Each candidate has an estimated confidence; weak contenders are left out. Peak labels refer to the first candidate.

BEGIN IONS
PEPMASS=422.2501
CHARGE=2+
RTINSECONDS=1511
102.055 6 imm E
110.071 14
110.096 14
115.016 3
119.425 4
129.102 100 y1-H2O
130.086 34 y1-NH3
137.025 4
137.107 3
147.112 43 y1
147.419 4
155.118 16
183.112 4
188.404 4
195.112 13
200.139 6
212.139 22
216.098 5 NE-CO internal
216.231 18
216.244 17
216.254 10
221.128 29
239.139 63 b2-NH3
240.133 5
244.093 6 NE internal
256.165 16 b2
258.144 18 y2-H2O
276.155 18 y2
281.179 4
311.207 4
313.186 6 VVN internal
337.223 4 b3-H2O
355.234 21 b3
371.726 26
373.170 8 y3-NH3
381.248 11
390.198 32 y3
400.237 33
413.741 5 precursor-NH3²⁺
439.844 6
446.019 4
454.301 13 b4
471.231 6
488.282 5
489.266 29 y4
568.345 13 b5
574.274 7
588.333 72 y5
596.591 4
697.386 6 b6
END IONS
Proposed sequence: (+26.02)-TKVVNEK (85%) or other (15%)
PTMs: an acetaldehyde adduct on the N-terminus
Matched intensity: 63%
Cleavages seen: 5 of 6
Protein: Quinone-reactive Ni/Fe-hydrogenase large chain (NAMH_0575, B9L8N3)
Residues: 366-372
Order not fixed by the main ion series: T1-K2

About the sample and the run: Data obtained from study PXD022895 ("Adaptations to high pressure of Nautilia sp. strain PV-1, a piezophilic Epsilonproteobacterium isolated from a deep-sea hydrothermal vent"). Species sampled: Nautilia sp. PV-1. Recorded for this sample: strain: PV-1; material: cells; genome: NZ_CP026530. The enzyme used for digestion was trypsin. MS used: Q Exactive HF.